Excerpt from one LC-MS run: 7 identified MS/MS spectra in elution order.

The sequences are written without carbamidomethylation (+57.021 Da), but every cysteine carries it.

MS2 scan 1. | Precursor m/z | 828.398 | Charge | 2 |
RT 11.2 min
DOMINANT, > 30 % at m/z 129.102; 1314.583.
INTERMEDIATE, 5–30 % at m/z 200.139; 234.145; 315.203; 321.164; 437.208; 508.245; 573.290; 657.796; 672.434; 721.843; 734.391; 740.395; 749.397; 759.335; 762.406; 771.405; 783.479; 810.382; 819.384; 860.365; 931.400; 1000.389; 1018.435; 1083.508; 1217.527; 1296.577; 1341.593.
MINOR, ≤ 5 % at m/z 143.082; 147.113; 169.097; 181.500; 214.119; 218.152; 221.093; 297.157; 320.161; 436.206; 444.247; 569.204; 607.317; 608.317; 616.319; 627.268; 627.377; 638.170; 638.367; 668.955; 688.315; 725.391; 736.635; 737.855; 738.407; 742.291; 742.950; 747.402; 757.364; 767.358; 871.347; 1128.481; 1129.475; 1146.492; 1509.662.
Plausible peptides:
1. AAAKPAQSAGDDEEPAK: 99%
Marked peaks: y1-18 (129.102), b2 (143.082), y1 (147.113), internal PA (169.097), y2-18 (200.139), b3 (214.119), y2 (218.152), internal PAQ (297.157), y3 (315.203), y4 (444.247), y5 (573.290), b7 (638.367), y13^2+ (657.796), y6 (688.315), y14^2+ (721.843), b8 (725.391), y15^2+ (757.364), y8 (860.365), y9 (931.400), y10 (1018.435), b12 (1083.508), y11-18 (1128.481), y11-17 (1129.475), y11 (1146.492), y12 (1217.527), y13-18 (1296.577), y13 (1314.583), b14 (1341.593)

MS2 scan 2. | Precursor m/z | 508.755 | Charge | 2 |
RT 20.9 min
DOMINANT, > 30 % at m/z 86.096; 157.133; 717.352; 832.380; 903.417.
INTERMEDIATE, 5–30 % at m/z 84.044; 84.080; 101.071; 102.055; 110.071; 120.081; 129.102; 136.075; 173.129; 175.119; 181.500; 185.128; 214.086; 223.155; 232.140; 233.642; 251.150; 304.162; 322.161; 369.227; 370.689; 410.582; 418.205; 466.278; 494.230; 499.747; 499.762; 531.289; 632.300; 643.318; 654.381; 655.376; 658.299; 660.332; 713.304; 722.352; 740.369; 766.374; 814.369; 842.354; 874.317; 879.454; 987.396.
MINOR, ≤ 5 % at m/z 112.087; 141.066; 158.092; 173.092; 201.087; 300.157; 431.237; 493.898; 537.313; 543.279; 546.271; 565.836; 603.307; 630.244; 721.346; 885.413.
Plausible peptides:
1. LADGELQDR: 99%
Marked peaks: imm E-18 (84.044), imm L/I (86.096), imm Q (101.071), imm E (102.055), imm R-17 (112.087), a2 (157.133), y1-17 (158.092), y1 (175.119), b2 (185.128), b3 (300.157), y3 (418.205), p-18^2+ (499.747), y4 (531.289), y5 (660.332), y6 (717.352), y7-18 (814.369), y7 (832.380), y8-18 (885.413), y8 (903.417)

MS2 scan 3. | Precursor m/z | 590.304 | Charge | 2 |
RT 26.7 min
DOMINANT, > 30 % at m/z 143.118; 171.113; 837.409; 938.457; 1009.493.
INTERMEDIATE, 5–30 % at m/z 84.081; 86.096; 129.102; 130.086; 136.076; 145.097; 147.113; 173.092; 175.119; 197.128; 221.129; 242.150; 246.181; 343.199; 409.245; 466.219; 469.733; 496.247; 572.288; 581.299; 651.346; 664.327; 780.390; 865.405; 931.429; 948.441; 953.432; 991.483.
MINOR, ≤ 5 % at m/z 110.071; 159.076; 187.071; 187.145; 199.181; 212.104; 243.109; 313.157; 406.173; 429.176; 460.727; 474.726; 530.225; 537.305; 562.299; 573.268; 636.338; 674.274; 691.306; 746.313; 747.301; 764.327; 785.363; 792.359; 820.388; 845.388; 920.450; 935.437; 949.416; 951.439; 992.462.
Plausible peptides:
1. GIATGENQYVK: 99%
Marked peaks: imm K-17 (84.081), imm L/I (86.096), y1-18 (129.102), y1-17 (130.086), imm Y (136.076), a2 (143.118), internal AT-28 (145.097), y1 (147.113), internal TG (159.076), b2 (171.113), internal AT (173.092), internal GE (187.071), b3 (242.150), internal NQ (243.109), y2 (246.181), b4 (343.199), internal NQY (406.173), y3 (409.245), internal GENQ (429.176), y8-18^2+ (460.727), y8^2+ (469.733), y9-18^2+ (496.247), y4 (537.305), p-18^2+ (581.299), y5 (651.346), y6 (780.390), y7-17 (820.388), y7 (837.409), y8-18 (920.450), y8 (938.457), y9-18 (991.483), y9-17 (992.462), y9 (1009.493)

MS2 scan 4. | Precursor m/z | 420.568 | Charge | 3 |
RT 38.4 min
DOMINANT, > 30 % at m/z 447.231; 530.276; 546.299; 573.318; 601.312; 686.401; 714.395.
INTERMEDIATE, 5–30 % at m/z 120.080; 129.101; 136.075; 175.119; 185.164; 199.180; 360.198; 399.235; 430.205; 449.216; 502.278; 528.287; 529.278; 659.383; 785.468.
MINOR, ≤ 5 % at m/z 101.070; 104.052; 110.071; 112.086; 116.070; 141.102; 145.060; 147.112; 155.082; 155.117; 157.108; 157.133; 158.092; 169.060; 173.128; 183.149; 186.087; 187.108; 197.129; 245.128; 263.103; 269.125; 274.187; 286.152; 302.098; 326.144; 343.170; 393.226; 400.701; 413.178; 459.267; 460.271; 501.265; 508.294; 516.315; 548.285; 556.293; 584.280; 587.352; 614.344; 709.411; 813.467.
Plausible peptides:
1. RLEMALVSGQR: 99%
Marked peaks: imm Q (101.070), imm M (104.052), imm R-17 (112.086), internal SG (145.060), y1-18 (157.108), y1-17 (158.092), y1 (175.119), internal GQ (186.087), internal VS (187.108), y2-17 (286.152), y3-17 (343.170), y3 (360.198), b3 (399.235), y4-17 (430.205), y4 (447.231), a4 (502.278), y5-18 (528.287), y5-17 (529.278), b4 (530.276), y5 (546.299), a5 (573.318), b5-17 (584.280), b5 (601.312), y6 (659.383), a6 (686.401), b6 (714.395), a7 (785.468), b7 (813.467)

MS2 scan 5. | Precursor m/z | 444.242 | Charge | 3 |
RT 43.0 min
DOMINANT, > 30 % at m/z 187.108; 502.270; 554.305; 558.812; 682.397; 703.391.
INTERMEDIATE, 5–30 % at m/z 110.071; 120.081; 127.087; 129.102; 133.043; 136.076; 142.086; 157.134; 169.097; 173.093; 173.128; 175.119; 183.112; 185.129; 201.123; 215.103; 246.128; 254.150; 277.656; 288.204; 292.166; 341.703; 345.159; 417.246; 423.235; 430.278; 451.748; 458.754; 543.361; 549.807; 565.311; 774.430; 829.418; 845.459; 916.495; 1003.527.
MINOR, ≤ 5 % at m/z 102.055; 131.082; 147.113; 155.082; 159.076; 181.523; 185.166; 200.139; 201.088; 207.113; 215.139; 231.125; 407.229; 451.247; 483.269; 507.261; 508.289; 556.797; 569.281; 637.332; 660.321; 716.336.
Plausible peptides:
1. DVLSAYKHELR: 99%
Marked peaks: imm E (102.055), imm H (110.071), internal SA-28 (131.082), imm Y (136.076), internal SA (159.076), internal LS-28 (173.128), y1 (175.119), internal LS-18 (183.112), a2 (187.108), internal LS (201.123), b2 (215.103), y4^2+ (277.656), y2 (288.204), internal YK (292.166), y5^2+ (341.703), y3 (417.246), y6^2+ (423.235), y7^2+ (458.754), y8^2+ (502.270), internal KHEL (508.289), y9-18^2+ (549.807), y4 (554.305), y9^2+ (558.812), y5 (682.397), y6 (845.459), y7 (916.495), y8 (1003.527)
Looks chimeric with: LACIALAR, 2+, precursor 444.26. Ions: b2 (185.129), b3 (345.159), y4 (430.278), y5 (543.361), y6 (703.391), y7 (774.430)

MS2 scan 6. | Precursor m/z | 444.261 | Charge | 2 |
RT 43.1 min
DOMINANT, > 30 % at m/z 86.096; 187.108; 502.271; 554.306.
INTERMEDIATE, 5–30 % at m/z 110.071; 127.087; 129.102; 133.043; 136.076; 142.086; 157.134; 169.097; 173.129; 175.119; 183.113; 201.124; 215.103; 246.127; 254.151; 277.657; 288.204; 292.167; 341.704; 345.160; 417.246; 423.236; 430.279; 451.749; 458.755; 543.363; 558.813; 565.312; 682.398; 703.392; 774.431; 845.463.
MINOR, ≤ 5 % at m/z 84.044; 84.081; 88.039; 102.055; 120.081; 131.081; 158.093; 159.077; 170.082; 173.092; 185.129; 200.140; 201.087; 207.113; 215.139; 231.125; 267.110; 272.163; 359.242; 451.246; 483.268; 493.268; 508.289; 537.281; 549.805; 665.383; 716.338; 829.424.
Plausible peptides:
1. LACIALAR: 99%
Marked peaks: imm L/I (86.096), imm C(cam) (133.043), a2 (157.134), y1-17 (158.093), y1 (175.119), b2 (185.129), b3 (345.160), y3 (359.242), y4 (430.279), y5 (543.363), y6 (703.392), y7 (774.431)
Looks chimeric with: DVLSAYKHELR, 3+, precursor 444.24. Ions: b2 (215.103), y2 (288.204), y3 (417.246), y4 (554.306), y5 (682.398), y6 (845.463)

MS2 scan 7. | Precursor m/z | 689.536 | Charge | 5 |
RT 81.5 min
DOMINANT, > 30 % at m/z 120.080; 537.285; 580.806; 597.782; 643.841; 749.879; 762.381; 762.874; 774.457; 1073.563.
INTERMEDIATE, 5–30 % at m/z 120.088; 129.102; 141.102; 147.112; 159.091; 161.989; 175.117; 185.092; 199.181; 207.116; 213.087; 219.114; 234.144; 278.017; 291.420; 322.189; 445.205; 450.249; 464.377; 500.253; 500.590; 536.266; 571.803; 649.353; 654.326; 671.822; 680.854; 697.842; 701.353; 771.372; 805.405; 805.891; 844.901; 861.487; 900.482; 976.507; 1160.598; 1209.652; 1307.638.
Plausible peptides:
1. VDTFLSGHEHALSFFQEPDANTTHIISGTGSK: 90%
Marked peaks: imm F (120.080), y1-18 (129.102), y1 (147.112), internal PD-28 (185.092), internal PD (213.087), y2 (234.144), internal HAL (322.189), b4-18 (445.205), y9^2+ (450.249), y15^3+ (500.253), y15^3+ isotope (500.590), y6 (536.266), b11^2+ (597.782), y13^2+ (643.841), y7 (649.353), b12^2+ (654.326), b13^2+ (697.842), y14^2+ (701.353), y15^2+ (749.879), b14-18^2+ (762.381), b14^2+ (771.372), y16-18^2+ (805.405), y16-17^2+ (805.891), b15^2+ (844.901), b12 (1307.638)

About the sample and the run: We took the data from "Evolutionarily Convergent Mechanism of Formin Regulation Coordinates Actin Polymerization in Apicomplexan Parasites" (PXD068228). The analysed material came from Toxoplasma gondii ME49. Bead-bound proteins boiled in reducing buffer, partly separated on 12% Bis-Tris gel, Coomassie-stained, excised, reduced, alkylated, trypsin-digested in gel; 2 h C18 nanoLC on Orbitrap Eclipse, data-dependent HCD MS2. Sample conditions: strain: ME49; extract: in-gel tryptic digest. Digestion enzyme: trypsin. The instrument was Orbitrap Eclipse.